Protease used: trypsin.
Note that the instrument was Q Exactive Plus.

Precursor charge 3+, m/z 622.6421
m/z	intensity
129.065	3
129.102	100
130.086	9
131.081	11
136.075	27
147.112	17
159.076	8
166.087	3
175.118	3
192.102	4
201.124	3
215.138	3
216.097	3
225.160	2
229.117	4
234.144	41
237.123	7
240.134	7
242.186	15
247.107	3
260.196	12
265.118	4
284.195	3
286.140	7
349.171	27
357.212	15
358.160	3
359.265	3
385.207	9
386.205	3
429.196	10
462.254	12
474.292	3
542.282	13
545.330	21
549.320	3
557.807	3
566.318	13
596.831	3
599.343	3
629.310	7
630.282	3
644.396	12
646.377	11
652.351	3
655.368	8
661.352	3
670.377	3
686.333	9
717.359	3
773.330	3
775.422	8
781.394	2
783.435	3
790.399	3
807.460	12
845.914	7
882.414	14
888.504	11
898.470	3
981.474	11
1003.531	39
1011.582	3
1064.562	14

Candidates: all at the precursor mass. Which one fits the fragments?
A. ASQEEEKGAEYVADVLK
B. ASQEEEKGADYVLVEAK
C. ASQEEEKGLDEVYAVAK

A fits best. A count of matched b and y ions gives 12 for A, 6 for B and 6 for C.

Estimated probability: 99%
Assigned peaks: 129.102 -> y1-18, 130.086 -> y1-17, 131.081 -> a2, 136.075 -> imm(Y), 147.112 -> y1, 159.076 -> b2, 242.186 -> y2-18, 260.196 -> y2, 286.140 -> int VAD, 359.265 -> y3, 385.207 -> int VADV, 386.205 -> int EKGA, 474.292 -> y4, 545.330 -> y5, 596.831 -> y11^2, 644.396 -> y6, 652.351 -> y12-18^2, 661.352 -> y12^2, 717.359 -> y13-17^2, 781.394 -> y14-18^2, 790.399 -> y14^2, 807.460 -> y7, 845.914 -> y15-17^2, 1064.562 -> y10